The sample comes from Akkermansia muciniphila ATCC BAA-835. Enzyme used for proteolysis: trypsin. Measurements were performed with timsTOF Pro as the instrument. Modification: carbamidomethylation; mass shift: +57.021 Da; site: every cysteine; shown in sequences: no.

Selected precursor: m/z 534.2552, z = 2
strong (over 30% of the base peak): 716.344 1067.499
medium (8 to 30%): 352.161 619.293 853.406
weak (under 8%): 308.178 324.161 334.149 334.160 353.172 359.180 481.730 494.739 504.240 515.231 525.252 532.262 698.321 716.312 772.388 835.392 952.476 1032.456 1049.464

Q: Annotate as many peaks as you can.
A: 334.149 -> b3-H2O+, 352.161 -> b3+, 515.231 -> y4-NH3+, 525.252 -> parent-H2O++, 532.262 -> y4+, 619.293 -> y5+, 716.344 -> y6+, 835.392 -> y7-H2O+, 853.406 -> y7+, 952.476 -> y8+, 1067.499 -> parent+

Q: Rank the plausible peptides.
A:
* DVHPSHYGR | 0.99

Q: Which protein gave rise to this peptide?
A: DNA-directed RNA polymerase subunit beta (rpoB, B2UQY2), residues 483 to 491.